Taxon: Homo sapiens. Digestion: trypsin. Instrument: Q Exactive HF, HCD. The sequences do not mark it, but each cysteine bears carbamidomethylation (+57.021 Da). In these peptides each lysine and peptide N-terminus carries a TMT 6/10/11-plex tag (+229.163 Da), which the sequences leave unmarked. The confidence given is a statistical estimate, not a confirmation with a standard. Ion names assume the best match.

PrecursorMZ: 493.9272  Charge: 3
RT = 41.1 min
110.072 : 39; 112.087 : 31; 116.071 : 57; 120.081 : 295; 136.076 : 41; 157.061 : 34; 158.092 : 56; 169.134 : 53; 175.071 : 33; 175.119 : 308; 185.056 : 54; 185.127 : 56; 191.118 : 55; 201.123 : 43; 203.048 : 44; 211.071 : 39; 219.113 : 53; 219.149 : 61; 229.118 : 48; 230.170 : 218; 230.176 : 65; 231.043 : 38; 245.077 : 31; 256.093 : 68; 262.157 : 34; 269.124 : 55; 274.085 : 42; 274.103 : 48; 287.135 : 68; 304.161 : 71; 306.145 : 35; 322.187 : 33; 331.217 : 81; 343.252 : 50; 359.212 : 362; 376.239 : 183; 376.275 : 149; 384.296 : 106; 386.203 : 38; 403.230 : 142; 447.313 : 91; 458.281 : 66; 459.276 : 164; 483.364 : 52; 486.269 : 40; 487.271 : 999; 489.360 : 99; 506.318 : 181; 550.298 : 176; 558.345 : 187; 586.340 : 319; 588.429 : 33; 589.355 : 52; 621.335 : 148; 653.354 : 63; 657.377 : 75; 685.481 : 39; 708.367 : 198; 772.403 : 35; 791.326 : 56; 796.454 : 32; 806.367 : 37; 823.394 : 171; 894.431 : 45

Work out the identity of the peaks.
{"112.087": "imm R-NH3", "120.081": "imm F", "158.092": "y1-NH3", "175.119": "y1", "191.118": "internal AF-CO", "201.123": "internal VE-CO", "219.113": "internal AF", "229.118": "internal VE", "230.170": "tag ion", "256.093": "internal AN(+0.98)S-H2O", "274.103": "internal AN(+0.98)S", "287.135": "y2-NH3", "304.161": "y2", "306.145": "internal SAF", "331.217": "a1", "359.212": "b1", "386.203": "y3-NH3", "403.230": "y3", "459.276": "a2", "487.271": "b2", "550.298": "y4", "558.345": "a3", "586.340": "b3", "621.335": "y5", "657.377": "b4", "708.367": "y6", "772.403": "b5", "806.367": "y7-NH3", "823.394": "y7", "894.431": "y8"}

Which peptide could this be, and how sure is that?
  EQVAN(+0.98)SAFVER - 0.99

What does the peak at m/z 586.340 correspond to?
For m/z 586.340, the assignment is b3: the first 3 residues (EQV), charge 1+.

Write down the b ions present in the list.
b1, b2, b3, b4 and b5.